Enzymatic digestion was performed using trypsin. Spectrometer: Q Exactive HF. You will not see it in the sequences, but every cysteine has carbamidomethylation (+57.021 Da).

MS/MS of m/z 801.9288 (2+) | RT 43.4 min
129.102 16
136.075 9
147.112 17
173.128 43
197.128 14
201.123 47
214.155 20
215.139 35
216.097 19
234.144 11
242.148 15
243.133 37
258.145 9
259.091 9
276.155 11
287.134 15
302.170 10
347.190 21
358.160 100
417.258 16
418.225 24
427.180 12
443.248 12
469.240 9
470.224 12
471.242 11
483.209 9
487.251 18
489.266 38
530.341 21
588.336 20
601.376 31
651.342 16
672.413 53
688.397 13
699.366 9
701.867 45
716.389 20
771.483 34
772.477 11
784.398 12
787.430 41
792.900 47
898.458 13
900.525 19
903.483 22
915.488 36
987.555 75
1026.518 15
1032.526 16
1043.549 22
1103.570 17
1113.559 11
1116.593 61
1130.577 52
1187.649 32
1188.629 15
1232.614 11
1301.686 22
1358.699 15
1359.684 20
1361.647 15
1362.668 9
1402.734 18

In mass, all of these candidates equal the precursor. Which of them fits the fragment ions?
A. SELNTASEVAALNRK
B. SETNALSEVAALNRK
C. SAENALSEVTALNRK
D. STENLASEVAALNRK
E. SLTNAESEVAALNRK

E = SLTNAESEVAALNRK. b and y ion matches: 8 for A, 8 for B, 4 for C, 8 for D and 17 for E.

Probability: 99%
Ions assigned: 987.555 [y9] | 1116.593 [y10] | 672.413 [y6] | 201.123 [b2] | 701.867 [y13²⁺] | 173.128 [a2] | 771.483 [y7] | 1187.649 [y11] | 601.376 [y5] | 1301.686 [y12] | 530.341 [y4] | 900.525 [y8] | 1402.734 [y13] | 487.251 [b5] | 147.112 [y1] | 129.102 [y1-H2O] | 651.342 [y12²⁺] | 417.258 [y3] | 242.148 [internal-VAA] | 287.134 [internal-TNA] | 470.224 [b5-NH3] | 302.170 [b3] | 469.240 [b5-H2O]
Apparently also in the isolation window: IEDLSQQAQVAAAEK, 2+, precursor 800.91. Ions: 243.133 [b2] | 276.155 [y2] | 347.190 [y3] | 358.160 [b3] | 471.242 [b4] | 489.266 [y5] | 588.336 [y6] | 716.389 [y7] | 787.430 [y8] | 915.488 [y9] | 1043.549 [y10] | 1130.577 [y11]